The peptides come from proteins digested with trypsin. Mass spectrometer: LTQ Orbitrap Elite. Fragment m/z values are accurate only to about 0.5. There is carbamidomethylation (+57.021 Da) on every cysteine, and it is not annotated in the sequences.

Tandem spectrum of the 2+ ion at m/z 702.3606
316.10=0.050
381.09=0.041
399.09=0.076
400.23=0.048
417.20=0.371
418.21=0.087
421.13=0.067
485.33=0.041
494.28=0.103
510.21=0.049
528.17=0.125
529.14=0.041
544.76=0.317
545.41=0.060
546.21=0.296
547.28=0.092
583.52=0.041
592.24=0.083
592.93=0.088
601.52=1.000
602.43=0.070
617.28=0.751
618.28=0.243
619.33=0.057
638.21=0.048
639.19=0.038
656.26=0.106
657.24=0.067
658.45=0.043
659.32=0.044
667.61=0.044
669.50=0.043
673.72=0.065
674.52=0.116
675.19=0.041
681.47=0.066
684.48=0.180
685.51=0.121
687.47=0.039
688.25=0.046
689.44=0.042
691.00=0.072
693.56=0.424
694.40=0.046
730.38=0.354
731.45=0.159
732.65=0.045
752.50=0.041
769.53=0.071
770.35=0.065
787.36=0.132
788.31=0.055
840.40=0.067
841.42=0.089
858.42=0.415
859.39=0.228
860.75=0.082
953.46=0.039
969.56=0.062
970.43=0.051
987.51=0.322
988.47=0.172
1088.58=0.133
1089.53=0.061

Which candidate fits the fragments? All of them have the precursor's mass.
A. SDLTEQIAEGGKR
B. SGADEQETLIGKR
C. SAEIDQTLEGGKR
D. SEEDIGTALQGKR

Candidate A: SDLTEQIAEGGKR. Matched b and y ions by option: 14 for A, 2 for B, 7 for C and 3 for D.

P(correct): 99%
Ions assigned: {"316.10": "b3", "417.20": "y4 or b4", "494.28": "y9^2+", "528.17": "b5-H2O", "529.14": "b5-H2O isotope", "544.76": "y10^2+", "546.21": "b5 or y5", "601.52": "y11^2+", "617.28": "y6", "618.28": "y6 isotope", "656.26": "b6-H2O", "693.56": "precursor-H2O^2+", "730.38": "y7", "731.45": "y7 isotope", "787.36": "b7", "788.31": "b7 isotope", "841.42": "b8-NH3 or y8-NH3", "858.42": "y8", "859.39": "y8 isotope", "987.51": "y9", "988.47": "y9 isotope", "1088.58": "y10", "1089.53": "y10 isotope"}